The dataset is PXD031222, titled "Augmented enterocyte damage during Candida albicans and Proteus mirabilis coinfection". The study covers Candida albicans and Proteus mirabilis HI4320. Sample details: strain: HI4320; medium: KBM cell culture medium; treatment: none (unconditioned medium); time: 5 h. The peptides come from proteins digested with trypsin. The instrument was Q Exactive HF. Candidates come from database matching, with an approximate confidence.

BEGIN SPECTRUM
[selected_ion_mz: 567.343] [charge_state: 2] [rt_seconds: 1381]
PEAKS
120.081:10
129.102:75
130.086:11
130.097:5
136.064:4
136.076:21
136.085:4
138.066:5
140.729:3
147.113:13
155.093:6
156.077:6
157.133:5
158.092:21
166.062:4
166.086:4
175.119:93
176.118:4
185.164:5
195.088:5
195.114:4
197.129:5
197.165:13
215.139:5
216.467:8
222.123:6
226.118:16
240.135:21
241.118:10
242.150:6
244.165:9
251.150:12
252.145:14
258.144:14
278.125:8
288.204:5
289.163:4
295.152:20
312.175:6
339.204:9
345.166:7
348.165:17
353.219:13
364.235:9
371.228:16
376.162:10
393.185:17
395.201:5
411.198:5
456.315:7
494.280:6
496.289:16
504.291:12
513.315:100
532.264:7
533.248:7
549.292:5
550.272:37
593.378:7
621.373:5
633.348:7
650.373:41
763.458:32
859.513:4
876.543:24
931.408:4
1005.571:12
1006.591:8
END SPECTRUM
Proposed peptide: KEILHPQLR
Certainty: 0.99
Other candidates: none
Calculated mass: 1132.6717 Da; Explained intensity: 51%; Bonds covered: 6 of 8; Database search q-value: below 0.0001; Protein's organism: Proteus mirabilis; Measured neutral mass: 1132.671 Da; Order not fixed by the main ion series: K1-E2, P6-Q7
Fragment annotation:
- 158.092: y1-NH3
- 175.119: y1
- 226.118: PQ internal
- 240.135: b2-H2O
- 241.118: b2-NH3
- 242.150: QL internal
- 251.150: LH internal
- 258.144: b2
- 288.204: y2
- 339.204: PQL internal
- 353.219: b3-H2O
- 364.235: ILH internal
- 371.228: b3
- 496.289: y4-NH3
- 513.315: y4
- 593.378: a5
- 621.373: b5
- 633.348: y5-NH3
- 650.373: y5
- 763.458: y6
- 859.513: y7-NH3
- 876.543: y7